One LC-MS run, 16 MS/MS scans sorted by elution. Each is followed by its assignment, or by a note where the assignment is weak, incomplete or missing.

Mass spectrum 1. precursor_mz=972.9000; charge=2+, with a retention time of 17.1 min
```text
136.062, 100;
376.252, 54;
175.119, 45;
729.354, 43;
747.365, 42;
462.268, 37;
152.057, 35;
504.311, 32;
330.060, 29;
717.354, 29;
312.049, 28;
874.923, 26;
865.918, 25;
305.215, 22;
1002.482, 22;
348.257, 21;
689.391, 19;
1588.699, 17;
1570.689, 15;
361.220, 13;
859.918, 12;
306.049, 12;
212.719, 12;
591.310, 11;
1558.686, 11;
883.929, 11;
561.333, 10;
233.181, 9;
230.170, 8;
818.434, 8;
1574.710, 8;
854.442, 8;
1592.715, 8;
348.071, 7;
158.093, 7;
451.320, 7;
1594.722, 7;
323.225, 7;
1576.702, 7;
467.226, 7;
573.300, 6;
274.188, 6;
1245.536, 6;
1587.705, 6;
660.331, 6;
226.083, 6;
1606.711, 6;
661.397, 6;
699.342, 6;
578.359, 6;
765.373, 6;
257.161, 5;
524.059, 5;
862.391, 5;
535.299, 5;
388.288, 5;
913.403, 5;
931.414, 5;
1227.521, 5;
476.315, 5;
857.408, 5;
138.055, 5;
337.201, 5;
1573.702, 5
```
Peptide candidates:
  (tmtpro)-AQGQES(ph)DSS(ph)ETSVR, 95%
Monoisotopic mass: 1943.7836 Da
Species: Mus musculus
Fragment ions: y(1)-17 = 158.093; y(1) = 175.119; y(2)-17 = 257.161; y(2) = 274.188; cleaved tag = 305.215; a(1) = 348.257; y(3) = 361.220; b(1) = 376.252; y(4) = 462.268; a(2) = 476.315; b(2) = 504.311; b(3) = 561.333; y(5)-18 = 573.300; y(5) = 591.310; y(6)-98 = 660.331; a(4) = 661.397; b(4) = 689.391; y(7)-98 = 747.365; b(5) = 818.434; y(8)-98 = 862.391; b(7)-98 = 1002.482

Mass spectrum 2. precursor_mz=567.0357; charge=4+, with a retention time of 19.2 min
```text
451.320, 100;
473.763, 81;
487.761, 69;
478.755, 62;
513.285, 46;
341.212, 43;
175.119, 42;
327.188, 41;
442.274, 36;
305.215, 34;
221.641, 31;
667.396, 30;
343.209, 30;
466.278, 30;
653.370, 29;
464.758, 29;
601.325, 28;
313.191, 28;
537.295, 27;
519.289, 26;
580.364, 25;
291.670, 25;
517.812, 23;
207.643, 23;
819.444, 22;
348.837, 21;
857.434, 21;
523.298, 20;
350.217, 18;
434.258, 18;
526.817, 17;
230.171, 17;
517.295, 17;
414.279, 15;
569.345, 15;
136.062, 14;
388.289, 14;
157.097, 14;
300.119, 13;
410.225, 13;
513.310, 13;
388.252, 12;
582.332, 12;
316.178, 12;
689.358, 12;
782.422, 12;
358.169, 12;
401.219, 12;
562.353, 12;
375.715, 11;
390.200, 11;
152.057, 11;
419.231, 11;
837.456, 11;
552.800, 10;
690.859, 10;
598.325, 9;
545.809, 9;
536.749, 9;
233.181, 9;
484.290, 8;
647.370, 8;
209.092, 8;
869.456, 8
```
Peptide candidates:
  (tmtpro)-HAS(ph)APSHVQPSDSEK(tmtpro), 99%
Monoisotopic mass: 2264.1084 Da
Species: Mus musculus
Fragment ions: b(1)^2 = 221.641; b(3)-98^2 = 291.670; internal PSD = 300.119; cleaved tag = 305.215; b(4)-98^2 = 327.188; b(7)^3 = 358.169; b(5)-98^2 = 375.715; a(1) = 414.279; b(6)-98^2 = 419.231; b(1) = 442.274; y(1) = 451.320; b(7)-98^2 = 487.761; b(2) = 513.310; b(7)^2 = 536.749; b(8)-98^2 = 537.295; y(2)-18 = 562.353; y(2) = 580.364; b(3)-98 = 582.332; b(9)-98^2 = 601.325; b(4)-98 = 653.370; y(3) = 667.396; y(4) = 782.422; b(6)-98 = 837.456; y(5) = 869.456

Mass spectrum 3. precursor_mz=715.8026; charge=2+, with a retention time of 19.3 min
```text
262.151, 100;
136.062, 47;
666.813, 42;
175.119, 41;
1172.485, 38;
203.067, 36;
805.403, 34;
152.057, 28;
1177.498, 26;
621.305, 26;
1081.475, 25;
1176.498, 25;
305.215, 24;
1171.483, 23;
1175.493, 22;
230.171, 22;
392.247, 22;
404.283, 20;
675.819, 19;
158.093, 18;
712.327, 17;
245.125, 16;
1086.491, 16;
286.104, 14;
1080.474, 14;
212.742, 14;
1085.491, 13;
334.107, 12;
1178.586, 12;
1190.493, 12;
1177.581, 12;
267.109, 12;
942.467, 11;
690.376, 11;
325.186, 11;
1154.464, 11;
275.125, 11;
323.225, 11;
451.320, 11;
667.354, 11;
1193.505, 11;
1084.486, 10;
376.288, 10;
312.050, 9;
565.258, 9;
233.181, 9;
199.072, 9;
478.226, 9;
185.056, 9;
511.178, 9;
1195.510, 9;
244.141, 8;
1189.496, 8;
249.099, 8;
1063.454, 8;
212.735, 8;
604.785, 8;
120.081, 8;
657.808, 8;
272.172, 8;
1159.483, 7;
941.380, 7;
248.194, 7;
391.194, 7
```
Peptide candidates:
  (tmtpro)-SC(cam)S(ph)FSSESR, 98%
Monoisotopic mass: 1429.5870 Da
Species: Mus musculus
Fragment ions: F immonium = 120.081; y(1)-17 = 158.093; y(1) = 175.119; y(2)-18 = 244.141; y(2)-17 = 245.125; y(2) = 262.151; cleaved tag = 305.215; y(3) = 391.194; b(1) = 392.247; y(4) = 478.226; y(8)-18^2 = 511.178; y(5) = 565.258; b(3)-98 = 621.305; prec-98^2 = 666.813; y(6) = 712.327; y(8)-98 = 941.380

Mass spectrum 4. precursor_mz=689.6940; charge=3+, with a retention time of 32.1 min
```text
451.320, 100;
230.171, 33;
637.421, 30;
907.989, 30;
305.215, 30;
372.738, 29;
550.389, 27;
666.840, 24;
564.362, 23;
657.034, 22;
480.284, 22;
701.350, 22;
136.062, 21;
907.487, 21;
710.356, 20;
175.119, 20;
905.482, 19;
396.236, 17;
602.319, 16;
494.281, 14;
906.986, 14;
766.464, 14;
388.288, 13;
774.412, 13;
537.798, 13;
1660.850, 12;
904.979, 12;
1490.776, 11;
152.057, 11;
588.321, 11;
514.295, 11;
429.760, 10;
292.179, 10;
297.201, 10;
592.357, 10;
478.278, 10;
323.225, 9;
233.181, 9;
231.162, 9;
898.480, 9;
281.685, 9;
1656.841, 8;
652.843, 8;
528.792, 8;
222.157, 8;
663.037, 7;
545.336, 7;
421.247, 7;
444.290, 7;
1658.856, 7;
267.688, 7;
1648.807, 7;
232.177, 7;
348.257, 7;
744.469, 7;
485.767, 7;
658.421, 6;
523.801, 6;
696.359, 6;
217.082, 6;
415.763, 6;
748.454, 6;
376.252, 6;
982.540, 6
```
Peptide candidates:
  (tmtpro)-RTLS(ph)NESEESVK(tmtpro), 99%
Monoisotopic mass: 2066.0542 Da
Species: Mus musculus
Fragment ions: internal ES = 217.082; b(1)^2 = 231.162; b(2)^2 = 281.685; cleaved tag = 305.215; b(4)-98^2 = 372.738; b(5)-98^2 = 429.760; y(1) = 451.320; b(6)-98^2 = 494.281; b(7)-98^2 = 537.798; b(2)-17 = 545.336; y(2) = 550.389; b(8)-98^2 = 602.319; y(3) = 637.421; prec-98^3 = 657.034; b(3)-17 = 658.421; b(9)-98^2 = 666.840; b(10)-98^2 = 710.356; b(4)-98 = 744.469; y(4)-18 = 748.454; y(4) = 766.464; y(6) = 982.540

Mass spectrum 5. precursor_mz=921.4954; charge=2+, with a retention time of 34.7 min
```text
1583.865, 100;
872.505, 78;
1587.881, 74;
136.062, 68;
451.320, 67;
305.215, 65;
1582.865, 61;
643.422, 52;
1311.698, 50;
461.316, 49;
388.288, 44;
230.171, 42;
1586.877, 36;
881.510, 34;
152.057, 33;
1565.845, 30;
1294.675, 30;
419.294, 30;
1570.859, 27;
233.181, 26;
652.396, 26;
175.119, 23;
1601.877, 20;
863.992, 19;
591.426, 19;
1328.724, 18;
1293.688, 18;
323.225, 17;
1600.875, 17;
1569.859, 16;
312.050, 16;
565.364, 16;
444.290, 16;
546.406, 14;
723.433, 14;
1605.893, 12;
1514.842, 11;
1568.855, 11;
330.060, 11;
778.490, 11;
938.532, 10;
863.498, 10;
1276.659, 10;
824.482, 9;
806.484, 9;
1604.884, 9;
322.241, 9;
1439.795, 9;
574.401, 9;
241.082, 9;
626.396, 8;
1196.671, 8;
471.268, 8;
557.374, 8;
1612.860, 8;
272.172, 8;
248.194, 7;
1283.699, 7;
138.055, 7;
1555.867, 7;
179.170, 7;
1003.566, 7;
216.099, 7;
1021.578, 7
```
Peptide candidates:
  (tmtpro)-RLS(ph)YNTASNK(tmtpro), 95%
Monoisotopic mass: 1840.9694 Da
Species: Mus musculus
Fragment ions: cleaved tag = 305.215; y(1) = 451.320; b(1) = 461.316; a(2) = 546.406; b(2)-17 = 557.374; y(2) = 565.364; b(2) = 574.401; b(3)-98 = 643.422; y(3) = 652.396; y(4) = 723.433; b(4)-98 = 806.484; y(5) = 824.482; prec-98^2 = 872.505; y(6) = 938.532; b(6)-98 = 1021.578; y(9)-98 = 1283.699; b(9)-98 = 1293.688

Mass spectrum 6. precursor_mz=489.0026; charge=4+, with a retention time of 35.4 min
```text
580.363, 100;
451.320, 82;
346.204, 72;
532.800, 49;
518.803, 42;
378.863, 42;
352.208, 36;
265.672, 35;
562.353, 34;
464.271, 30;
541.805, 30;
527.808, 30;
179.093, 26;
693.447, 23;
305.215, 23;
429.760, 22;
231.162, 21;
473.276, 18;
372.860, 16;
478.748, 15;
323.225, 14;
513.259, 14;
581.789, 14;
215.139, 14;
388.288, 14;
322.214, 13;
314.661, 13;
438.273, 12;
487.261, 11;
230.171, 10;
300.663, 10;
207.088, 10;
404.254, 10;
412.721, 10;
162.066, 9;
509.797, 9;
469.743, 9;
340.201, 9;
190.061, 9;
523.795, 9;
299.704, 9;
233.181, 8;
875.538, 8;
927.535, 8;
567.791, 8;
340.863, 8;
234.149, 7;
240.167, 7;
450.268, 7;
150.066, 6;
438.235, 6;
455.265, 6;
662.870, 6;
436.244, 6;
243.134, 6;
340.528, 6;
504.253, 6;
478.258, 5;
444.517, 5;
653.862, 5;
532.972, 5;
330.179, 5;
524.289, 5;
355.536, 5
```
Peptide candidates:
  (tmtpro)-RS(ph)LTNS(ph)HLEK(tmtpro), 85%
  (tmtpro)-RS(ph)LT(ph)NSHLEK(tmtpro), 10%
Localization is not certain.
Monoisotopic mass: 1951.9779 Da
Species: Mus musculus
Fragment ions (best match): b(1)^2 = 231.162; b(2)-98^2 = 265.672; cleaved tag = 305.215; b(2)^2 = 314.661; b(3)-98^2 = 322.214; b(4)-18^2 = 412.721; b(5)-98^2 = 429.760; y(5)-98^2 = 450.268; y(1) = 451.320; b(5)-18^2 = 469.743; b(5)^2 = 478.748; b(6)-98^2 = 513.259; y(2)-18 = 562.353; y(2) = 580.363; b(7)-98^2 = 581.789; y(3) = 693.447

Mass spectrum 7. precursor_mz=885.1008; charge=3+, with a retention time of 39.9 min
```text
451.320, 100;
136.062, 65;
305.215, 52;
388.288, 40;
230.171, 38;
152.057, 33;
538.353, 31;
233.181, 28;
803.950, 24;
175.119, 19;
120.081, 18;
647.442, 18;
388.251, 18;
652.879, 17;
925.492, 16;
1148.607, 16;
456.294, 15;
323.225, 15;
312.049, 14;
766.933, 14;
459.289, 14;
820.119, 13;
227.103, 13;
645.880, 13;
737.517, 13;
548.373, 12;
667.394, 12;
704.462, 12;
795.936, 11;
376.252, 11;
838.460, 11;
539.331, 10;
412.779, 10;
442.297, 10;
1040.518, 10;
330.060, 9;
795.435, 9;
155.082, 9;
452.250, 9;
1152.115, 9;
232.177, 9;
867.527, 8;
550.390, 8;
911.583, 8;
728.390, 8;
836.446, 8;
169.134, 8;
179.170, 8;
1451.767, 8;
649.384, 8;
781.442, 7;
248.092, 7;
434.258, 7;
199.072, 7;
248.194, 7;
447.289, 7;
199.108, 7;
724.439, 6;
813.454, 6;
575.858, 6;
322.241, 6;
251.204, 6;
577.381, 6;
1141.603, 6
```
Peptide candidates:
  (tmtpro)-K(tmtpro)SSPS(ph)TGS(ph)LDSGNESK(tmtpro), 50%
  (tmtpro)-K(tmtpro)SSPS(ph)T(ph)GSLDSGNESK(tmtpro), 35%
  (tmtpro)-K(tmtpro)SS(ph)PSTGS(ph)LDSGNESK(tmtpro), 5%
Localization is not certain.
Species: Mus musculus
Fragment ions (best match): cleaved tag = 305.215; b(2)^2 = 412.779; b(3)-18^2 = 447.289; y(1) = 451.320; b(3)^2 = 456.294; y(2) = 538.353; b(5)-98^2 = 539.331; y(3)-18 = 649.384; y(3) = 667.394; b(1) = 737.517; y(4) = 781.442; y(5) = 838.460; b(3) = 911.583; y(6) = 925.492; y(7) = 1040.518

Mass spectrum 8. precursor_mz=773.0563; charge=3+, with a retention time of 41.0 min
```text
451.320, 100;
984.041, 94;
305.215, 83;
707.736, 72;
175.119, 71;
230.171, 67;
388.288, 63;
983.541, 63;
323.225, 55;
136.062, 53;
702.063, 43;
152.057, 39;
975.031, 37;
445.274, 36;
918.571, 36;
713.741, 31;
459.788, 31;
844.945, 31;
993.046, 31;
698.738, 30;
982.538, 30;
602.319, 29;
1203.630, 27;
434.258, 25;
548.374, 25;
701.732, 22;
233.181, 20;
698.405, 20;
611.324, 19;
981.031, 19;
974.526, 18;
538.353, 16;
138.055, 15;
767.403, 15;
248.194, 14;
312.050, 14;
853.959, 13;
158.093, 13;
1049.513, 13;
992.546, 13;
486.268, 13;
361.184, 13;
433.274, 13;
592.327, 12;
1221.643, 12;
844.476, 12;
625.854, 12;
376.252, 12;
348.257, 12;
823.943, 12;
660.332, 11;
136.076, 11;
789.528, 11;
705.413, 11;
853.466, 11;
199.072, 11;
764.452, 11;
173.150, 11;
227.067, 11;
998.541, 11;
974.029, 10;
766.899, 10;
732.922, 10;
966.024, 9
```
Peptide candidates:
  (tmtpro)-ESALS(ph)RASDES(ph)LRK(tmtpro), 70%
  (tmtpro)-ESALSRAS(ph)DES(ph)LRK(tmtpro), 20%
Localization is not certain.
Species: Mus musculus
Fragment ions (best match): cleaved tag = 305.215; b(1) = 434.258; y(1) = 451.320; y(5)-98^2 = 459.788; b(3) = 592.327; b(9)-98^2 = 602.319; b(4) = 705.413; y(4)-98 = 789.528; y(5)-98 = 918.571; y(5)-18 = 998.541; b(9)-98 = 1203.630

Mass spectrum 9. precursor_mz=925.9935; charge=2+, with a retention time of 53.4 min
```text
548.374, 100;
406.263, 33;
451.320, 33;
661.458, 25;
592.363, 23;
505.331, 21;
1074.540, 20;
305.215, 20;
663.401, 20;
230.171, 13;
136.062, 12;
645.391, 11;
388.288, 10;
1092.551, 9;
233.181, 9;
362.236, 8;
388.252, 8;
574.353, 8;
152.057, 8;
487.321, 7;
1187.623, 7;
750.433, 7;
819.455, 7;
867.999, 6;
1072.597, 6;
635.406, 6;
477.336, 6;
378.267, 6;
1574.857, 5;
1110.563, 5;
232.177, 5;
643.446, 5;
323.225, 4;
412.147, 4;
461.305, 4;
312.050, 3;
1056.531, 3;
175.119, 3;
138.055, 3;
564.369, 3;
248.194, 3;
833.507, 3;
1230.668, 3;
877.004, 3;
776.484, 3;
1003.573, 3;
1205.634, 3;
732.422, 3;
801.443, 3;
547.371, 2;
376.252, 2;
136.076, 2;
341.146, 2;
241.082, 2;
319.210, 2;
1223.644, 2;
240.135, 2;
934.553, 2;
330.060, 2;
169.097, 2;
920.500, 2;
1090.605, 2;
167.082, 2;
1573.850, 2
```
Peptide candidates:
  (tmtpro)-TVSASS(ph)TGDLPK(tmtpro), 95%
Monoisotopic mass: 1849.9684 Da
Species: Mus musculus
Fragment ions: cleaved tag = 305.215; a(1) = 378.267; b(1) = 406.263; y(1) = 451.320; a(2) = 477.336; b(2)-18 = 487.321; b(2) = 505.331; y(2) = 548.374; a(3) = 564.369; b(3)-18 = 574.353; b(3) = 592.363; a(4) = 635.406; y(3)-18 = 643.446; b(4)-18 = 645.391; y(3) = 661.458; b(4) = 663.401; b(5)-18 = 732.422; b(5) = 750.433; y(4) = 776.484; b(6)-98 = 819.455; y(5) = 833.507; prec-98^2 = 877.004; b(7)-98 = 920.500; y(6) = 934.553; y(7)-98 = 1003.573; y(8)-98 = 1090.605; b(9)-98 = 1092.551; b(10)-98 = 1205.634

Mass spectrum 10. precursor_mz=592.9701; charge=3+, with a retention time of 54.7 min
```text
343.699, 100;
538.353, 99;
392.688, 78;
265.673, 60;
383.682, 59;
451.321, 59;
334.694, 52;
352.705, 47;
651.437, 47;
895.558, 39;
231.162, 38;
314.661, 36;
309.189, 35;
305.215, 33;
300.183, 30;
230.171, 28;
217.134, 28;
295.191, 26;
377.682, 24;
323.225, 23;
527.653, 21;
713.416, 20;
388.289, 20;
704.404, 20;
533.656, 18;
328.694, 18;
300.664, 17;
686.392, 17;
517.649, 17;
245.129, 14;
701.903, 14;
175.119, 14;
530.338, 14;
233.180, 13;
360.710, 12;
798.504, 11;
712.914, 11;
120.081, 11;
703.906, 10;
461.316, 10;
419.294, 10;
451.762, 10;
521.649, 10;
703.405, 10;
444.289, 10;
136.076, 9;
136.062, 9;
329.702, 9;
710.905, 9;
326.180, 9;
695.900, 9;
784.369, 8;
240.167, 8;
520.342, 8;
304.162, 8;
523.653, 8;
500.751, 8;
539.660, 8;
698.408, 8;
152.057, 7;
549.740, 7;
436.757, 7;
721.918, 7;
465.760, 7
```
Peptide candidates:
  (tmtpro)-RS(ph)SS(ph)PFLSK(tmtpro), 95%
Monoisotopic mass: 1775.8869 Da
Species: Mus musculus
Fragment ions: F immonium = 120.081; b(1)^2 = 231.162; b(2)-98^2 = 265.673; cleaved tag = 305.215; b(3)-98^2 = 309.189; b(2)^2 = 314.661; b(4)-98^2 = 392.688; y(1) = 451.321; b(1) = 461.316; y(2)-18 = 520.342; b(2)-98 = 530.338; y(2) = 538.353; y(3) = 651.437; b(4)-98 = 784.369; y(4) = 798.504; y(5) = 895.558

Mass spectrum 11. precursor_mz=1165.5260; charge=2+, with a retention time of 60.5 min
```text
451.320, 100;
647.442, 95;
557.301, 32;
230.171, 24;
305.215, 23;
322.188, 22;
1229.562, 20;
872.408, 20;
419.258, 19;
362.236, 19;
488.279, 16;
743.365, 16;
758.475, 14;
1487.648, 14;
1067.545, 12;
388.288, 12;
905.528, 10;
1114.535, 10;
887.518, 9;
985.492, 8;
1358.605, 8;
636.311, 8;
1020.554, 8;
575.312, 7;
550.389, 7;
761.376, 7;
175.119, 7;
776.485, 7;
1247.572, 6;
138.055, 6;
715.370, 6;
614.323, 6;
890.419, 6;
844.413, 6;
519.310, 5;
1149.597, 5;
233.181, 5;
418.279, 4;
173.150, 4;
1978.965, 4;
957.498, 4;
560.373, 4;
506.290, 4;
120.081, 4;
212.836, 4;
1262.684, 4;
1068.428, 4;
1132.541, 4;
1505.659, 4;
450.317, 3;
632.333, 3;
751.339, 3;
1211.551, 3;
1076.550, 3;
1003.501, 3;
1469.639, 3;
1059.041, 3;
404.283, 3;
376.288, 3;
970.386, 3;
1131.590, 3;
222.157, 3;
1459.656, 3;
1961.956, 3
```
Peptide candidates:
  (tmtpro)-GGS(ph)S(ph)GEELEDEEPVK(tmtpro), 99%
Monoisotopic mass: 2329.0261 Da
Species: Mus musculus
Fragment ions: cleaved tag = 305.215; b(1) = 362.236; b(2) = 419.258; y(1) = 451.320; b(3)-98 = 488.279; y(2) = 550.389; y(3) = 647.442; y(4)-18 = 758.475; y(4) = 776.485; y(5)-18 = 887.518; y(5) = 905.528; b(7)-98 = 970.386; y(6) = 1020.554; y(7)-18 = 1131.590; y(7) = 1149.597; y(8) = 1262.684

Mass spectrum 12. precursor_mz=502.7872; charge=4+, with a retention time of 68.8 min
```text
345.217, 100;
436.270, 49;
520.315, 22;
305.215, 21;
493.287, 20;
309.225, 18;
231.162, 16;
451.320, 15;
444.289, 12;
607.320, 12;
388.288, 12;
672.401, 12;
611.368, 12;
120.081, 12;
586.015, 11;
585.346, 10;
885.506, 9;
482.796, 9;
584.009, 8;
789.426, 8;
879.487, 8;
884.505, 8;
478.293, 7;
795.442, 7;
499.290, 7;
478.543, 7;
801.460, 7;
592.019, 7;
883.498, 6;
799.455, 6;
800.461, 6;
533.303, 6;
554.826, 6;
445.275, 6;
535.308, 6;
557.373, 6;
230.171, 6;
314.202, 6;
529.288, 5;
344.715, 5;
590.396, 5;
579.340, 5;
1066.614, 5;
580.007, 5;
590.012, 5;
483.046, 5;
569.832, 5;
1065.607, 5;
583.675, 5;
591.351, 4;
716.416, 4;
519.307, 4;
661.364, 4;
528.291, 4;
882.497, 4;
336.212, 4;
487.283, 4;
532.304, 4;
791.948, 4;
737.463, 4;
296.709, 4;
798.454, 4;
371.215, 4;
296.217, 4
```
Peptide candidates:
  (tmtpro)-RIDIS(ph)PSTFRK(tmtpro), 98%
Monoisotopic mass: 2007.1164 Da
Species: Mus musculus
Fragment ions: F immonium = 120.081; b(1)^2 = 231.162; cleaved tag = 305.215; b(3)-18^2 = 336.212; b(3)^2 = 345.217; b(5)-98^2 = 436.270; y(1) = 451.320; prec-98^4 = 478.293; prec-98^4 isotope = 478.543; y(6)^2 = 520.315; y(7)-98^2 = 554.826; b(2)-17 = 557.373; y(2)-17 = 590.396; y(8)-98^2 = 611.368; b(3)-17 = 672.401; y(3)-17 = 737.463

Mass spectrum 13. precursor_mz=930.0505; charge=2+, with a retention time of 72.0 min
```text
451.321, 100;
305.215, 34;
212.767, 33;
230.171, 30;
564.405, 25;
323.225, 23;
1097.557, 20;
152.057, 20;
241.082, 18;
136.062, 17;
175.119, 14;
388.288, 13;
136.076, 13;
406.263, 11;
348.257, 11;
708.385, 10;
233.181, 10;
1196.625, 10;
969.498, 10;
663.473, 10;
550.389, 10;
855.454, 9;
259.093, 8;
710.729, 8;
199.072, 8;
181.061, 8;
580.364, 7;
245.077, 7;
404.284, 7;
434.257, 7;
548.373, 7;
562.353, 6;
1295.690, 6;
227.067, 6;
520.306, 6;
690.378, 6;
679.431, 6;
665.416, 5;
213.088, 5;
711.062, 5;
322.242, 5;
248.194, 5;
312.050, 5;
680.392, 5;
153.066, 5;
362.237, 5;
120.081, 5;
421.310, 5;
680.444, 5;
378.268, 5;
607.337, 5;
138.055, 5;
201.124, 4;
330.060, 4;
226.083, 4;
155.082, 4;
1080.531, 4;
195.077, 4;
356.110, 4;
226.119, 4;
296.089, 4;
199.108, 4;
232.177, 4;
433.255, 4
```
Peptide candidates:
  (tmtpro)-TNSTFNQVVLK(tmtpro), 99%
Monoisotopic mass: 1858.0809 Da
Species: Mus musculus
Fragment ions: F immonium = 120.081; cleaved tag = 305.215; a(1) = 378.268; b(1) = 406.263; y(1) = 451.321; b(2) = 520.306; y(2) = 564.405; b(3) = 607.337; y(3) = 663.473; a(4) = 680.392; b(4)-18 = 690.378; b(4) = 708.385; b(5) = 855.454; b(6) = 969.498; b(7)-17 = 1080.531; b(7) = 1097.557; b(8) = 1196.625; b(9) = 1295.690

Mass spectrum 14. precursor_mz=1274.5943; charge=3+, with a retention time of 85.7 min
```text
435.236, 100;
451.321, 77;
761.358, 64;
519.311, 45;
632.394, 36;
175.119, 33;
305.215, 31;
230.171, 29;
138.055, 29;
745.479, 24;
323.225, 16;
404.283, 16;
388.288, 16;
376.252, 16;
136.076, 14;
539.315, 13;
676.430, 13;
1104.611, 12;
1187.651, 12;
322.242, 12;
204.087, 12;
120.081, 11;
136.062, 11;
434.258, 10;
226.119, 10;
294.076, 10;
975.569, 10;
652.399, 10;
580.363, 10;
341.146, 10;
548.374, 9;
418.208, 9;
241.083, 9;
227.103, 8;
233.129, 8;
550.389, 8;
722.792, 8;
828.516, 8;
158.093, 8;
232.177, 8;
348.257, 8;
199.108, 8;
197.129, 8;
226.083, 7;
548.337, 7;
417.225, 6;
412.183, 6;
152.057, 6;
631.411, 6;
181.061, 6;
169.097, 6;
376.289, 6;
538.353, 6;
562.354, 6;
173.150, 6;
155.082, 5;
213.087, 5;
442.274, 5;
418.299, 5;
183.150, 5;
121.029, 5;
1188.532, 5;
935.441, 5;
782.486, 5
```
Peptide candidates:
  (tmtpro)-VDIITEEM(ox)PENALPS(ph)DEDDK(tmtpro)DPNDPYR, 90%
Monoisotopic mass: 3820.7524 Da
Species: Mus musculus
Fragment ions: Y immonium = 136.076; y(1)-17 = 158.093; y(1) = 175.119; internal PE-28 = 199.108; internal DP = 213.087; internal PE = 227.103; cleaved tag = 305.215; internal PEN = 341.146; a(1) = 376.289; b(1) = 404.283; internal PENA = 412.183; y(3)-18 = 417.225; y(3)-17 = 418.208; y(3) = 435.236; b(2) = 519.311; internal DK(tmtpro) = 548.337; b(3) = 632.394; b(4) = 745.479; y(6) = 761.358; b(5)-18 = 828.516; b(6) = 975.569; b(7) = 1104.611; b(8)-64 = 1187.651

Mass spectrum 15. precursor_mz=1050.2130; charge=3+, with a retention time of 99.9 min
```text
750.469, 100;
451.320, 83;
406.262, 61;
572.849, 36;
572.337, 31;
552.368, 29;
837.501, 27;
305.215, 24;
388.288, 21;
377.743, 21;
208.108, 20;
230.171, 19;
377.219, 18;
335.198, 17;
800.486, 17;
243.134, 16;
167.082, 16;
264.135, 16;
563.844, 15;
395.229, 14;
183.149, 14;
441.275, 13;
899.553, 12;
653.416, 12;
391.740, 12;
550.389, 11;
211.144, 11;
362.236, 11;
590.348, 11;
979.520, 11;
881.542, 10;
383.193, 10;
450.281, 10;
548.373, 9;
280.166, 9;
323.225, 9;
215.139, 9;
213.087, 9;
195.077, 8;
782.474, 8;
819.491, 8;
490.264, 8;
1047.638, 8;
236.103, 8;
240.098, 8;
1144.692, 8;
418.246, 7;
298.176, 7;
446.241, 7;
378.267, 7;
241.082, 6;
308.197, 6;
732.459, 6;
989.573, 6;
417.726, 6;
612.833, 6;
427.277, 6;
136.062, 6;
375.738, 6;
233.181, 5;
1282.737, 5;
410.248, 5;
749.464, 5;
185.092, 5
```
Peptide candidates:
  (tmtpro)-TPSPLALEDT(ph)VELSS(ph)PPLSPTTK(tmtpro), 30%
  (tmtpro)-TPSPLALEDTVELS(ph)S(ph)PPLSPTTK(tmtpro), 15%
  (tmtpro)-TPSPLALEDT(ph)VELS(ph)SPPLSPTTK(tmtpro), 15%
  (tmtpro)-TPS(ph)PLALEDTVELSS(ph)PPLSPTTK(tmtpro), 10%
Localization is not certain.
Fragment ions (best match): internal PS-18 = 167.082; internal PL-28 = 183.149; internal PS = 185.092; internal PL = 211.144; internal LE-28 = 215.139; internal LE = 243.134; internal SPL-18 = 280.166; internal SPL = 298.176; cleaved tag = 305.215; internal PPL = 308.197; y(4)^2 = 375.738; a(1) = 378.267; internal PSPL = 395.229; b(1) = 406.262; y(5)-18^2 = 410.248; y(1) = 451.320; y(2) = 552.368; y(8)-18^2 = 563.844; b(3)-18 = 572.337; y(8)^2 = 572.849; b(3) = 590.348; y(3) = 653.416; y(4)-18 = 732.459; y(4) = 750.469; b(5)-18 = 782.474; b(5) = 800.486; y(5)-18 = 819.491; y(5) = 837.501; y(7) = 1047.638; y(8) = 1144.692

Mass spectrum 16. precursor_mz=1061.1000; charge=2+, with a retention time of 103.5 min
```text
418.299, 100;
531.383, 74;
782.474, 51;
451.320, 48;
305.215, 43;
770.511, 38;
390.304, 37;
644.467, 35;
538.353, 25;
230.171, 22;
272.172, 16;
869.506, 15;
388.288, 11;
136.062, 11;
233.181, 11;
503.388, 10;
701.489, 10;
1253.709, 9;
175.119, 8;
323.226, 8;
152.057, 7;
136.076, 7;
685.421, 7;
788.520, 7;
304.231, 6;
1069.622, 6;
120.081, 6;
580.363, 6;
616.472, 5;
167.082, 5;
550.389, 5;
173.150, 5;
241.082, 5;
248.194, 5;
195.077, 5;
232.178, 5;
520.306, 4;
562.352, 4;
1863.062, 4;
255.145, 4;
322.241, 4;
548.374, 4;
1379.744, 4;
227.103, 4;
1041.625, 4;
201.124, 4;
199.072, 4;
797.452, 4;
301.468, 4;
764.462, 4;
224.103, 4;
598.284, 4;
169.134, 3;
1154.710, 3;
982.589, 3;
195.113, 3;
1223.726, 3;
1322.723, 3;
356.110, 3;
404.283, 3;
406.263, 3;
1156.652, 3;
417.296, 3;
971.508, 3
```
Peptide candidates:
  (tmtpro)-LLLGS(ph)PSSLSPFSK(tmtpro), 98%
Monoisotopic mass: 2120.1780 Da
Species: Mus musculus
Fragment ions: F immonium = 120.081; internal SL = 201.124; cleaved tag = 305.215; a(1) = 390.304; b(1) = 418.299; y(1) = 451.320; a(2) = 503.388; b(2) = 531.383; y(2) = 538.353; a(3) = 616.472; b(3) = 644.467; y(3) = 685.421; b(4) = 701.489; y(4)-18 = 764.462; b(5)-98 = 770.511; y(4) = 782.474; y(5) = 869.506; y(6) = 982.589; b(8)-98 = 1041.625; y(7) = 1069.622; b(9)-98 = 1154.710; y(8) = 1156.652; y(9) = 1253.709; y(10)-98 = 1322.723; y(11)-98 = 1379.744

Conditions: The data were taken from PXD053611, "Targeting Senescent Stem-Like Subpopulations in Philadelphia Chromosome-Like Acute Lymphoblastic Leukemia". Sample source (organism): Mus musculus. Cells were lysed, digested, desalted and labelled with TMT16, then pooled. The pool was separated by high-pH HPLC into 40 fractions concatenated to 20. Phosphopeptides were enriched with TiO2 and analysed on a Q Exactive HF. Recorded for this sample: run type: fraction series; material: leukemia cells from xenograft; health: CRLF2-rearranged Ph-like B-cell acute lymphoblastic leukemia; treatment: ruxolitinib in vivo; extract: TiO2 phosphopeptide enrichment; mixed channels: ruxolitinib 0, 3, 7, 28, 56 days in two xenograft models; fraction: 4. Proteolysis: trypsin. Instrument: Q Exactive HF; fragmentation: HCD.